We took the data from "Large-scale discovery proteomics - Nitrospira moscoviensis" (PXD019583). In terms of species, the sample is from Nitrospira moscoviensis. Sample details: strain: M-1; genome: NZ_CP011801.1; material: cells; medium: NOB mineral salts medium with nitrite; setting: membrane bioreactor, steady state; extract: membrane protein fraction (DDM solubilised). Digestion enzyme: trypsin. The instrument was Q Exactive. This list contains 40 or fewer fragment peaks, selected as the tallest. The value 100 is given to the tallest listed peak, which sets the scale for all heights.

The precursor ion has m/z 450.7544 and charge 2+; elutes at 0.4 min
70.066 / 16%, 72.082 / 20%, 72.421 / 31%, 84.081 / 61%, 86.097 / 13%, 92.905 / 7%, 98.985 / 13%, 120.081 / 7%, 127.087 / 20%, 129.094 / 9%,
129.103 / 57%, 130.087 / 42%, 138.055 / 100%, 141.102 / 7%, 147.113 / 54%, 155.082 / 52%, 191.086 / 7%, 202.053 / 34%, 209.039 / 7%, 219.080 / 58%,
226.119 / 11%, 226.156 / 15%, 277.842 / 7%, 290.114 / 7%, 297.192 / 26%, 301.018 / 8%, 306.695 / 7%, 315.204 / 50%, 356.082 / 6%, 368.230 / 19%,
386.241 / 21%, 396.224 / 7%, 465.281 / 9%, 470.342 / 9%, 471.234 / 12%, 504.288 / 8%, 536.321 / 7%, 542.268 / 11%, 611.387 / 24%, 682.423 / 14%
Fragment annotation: {"147.113": "y1", "315.204": "y3", "386.241": "y4", "611.387": "y6", "682.423": "y7", "219.080": "b2", "290.114": "b3", "129.103": "y1-H2O", "130.087": "y1-NH3", "297.192": "y3-H2O", "368.230": "y4-H2O", "155.082": "b2-CH4SO", "226.119": "b3-CH4SO", "191.086": "a2", "465.281": "int(PKAPA)", "70.066": "P immonium", "84.081": "K-NH3 immonium"}
Best match: AM[Oxidation]APKAPAK 99%
Modifications: oxidation on M2
Monoisotopic mass: 899.4899 Da
Error: +4.9 ppm
Backbone bonds with an ion: 5 of 8
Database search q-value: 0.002
Protein's organism: Nitrospira moscoviensis
Measured neutral mass: 899.494 Da
Residues the ladder does not order: A1-M2, P4-K5, P7-A8